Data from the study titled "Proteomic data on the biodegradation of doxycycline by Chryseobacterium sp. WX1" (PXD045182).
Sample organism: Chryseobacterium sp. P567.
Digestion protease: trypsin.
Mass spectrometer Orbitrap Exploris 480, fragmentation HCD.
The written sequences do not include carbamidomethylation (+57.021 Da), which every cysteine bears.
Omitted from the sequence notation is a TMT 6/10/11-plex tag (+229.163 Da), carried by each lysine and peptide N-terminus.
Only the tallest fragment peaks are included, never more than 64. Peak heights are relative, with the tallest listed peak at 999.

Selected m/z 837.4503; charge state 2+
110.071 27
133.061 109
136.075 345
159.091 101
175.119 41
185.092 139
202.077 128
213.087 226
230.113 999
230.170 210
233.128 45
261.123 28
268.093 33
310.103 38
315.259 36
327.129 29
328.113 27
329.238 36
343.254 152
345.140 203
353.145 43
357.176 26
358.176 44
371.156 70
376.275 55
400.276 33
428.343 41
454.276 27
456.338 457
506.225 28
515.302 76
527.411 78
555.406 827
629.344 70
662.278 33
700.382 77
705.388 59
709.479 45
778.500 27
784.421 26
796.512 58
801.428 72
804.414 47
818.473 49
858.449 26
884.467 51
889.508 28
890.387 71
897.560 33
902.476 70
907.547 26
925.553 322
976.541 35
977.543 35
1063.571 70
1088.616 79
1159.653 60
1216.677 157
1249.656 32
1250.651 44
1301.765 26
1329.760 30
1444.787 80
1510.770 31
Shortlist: {"LLVPGSEYAGIDPN": "80%", "ILVPGSEYAGIDPN": "15%"}
Precursor neutral mass: 1672.886 Da
Assigned peaks, taking the likeliest candidate: [(133.061, "y(1)"), (230.113, "y(2)"), (345.140, "y(3)"), (343.254, "b(1)"), (456.338, "b(2)"), (555.406, "b(3)"), (709.479, "b(5)"), (796.512, "b(6)"), (925.553, "b(7)"), (1088.616, "b(8)"), (1159.653, "b(9)"), (1216.677, "b(10)"), (1329.760, "b(11)"), (1444.787, "b(12)"), (213.087, "y(2)-NH3"), (327.129, "y(3)-H2O"), (328.113, "y(3)-NH3"), (778.500, "b(6)-H2O"), (907.547, "b(7)-H2O"), (315.259, "a(1)"), (428.343, "a(2)"), (527.411, "a(3)"), (897.560, "a(7)"), (1301.765, "a(11)"), (357.176, "internal AGID"), (371.156, "internal PGSE"), (136.075, "immonium Y"), (230.170, "whole tag")]